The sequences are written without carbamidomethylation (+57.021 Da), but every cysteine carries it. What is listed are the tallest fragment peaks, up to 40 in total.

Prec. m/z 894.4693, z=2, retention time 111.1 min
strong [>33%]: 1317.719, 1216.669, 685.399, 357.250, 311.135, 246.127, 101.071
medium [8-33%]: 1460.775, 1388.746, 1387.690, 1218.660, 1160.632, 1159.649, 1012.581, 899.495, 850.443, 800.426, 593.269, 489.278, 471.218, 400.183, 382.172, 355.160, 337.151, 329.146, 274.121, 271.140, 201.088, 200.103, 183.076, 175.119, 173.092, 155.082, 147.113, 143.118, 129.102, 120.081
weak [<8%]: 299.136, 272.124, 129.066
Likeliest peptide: EAQAATGFIVDPVSNLR (prob. 0.99)
PTMs: none
Share of listed intensity explained: 68%
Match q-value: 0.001
Source protein: Desmoplakin (DSP, P15924)
Position in protein: 2293-2309
Taxon: Homo sapiens
Peptide ends: one end was not made by the enzyme
What each peak is: immonium Q (101.071) | immonium F (120.081) | a2+ (173.092) | y1+ (175.119) | b2-H2O+ (183.076) | internal AQ (200.103) | b2+ (201.088) | internal AQA (271.140) | b3-H2O+ (311.135) | b3+ (329.146) | b4-H2O+ (382.172) | b4+ (400.183) | b5+ (471.218) | y4+ (489.278) | y6+ (685.399) | y7+ (800.426) | y8+ (899.495) | y9+ (1012.581) | y10+ (1159.649) | y11+ (1216.669) | y12+ (1317.719) | y13+ (1388.746)

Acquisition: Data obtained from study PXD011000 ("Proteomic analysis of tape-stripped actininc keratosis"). The biological material was derived from Homo sapiens. Proteins were cut into peptides with trypsin. Instrument: Q Exactive, HCD.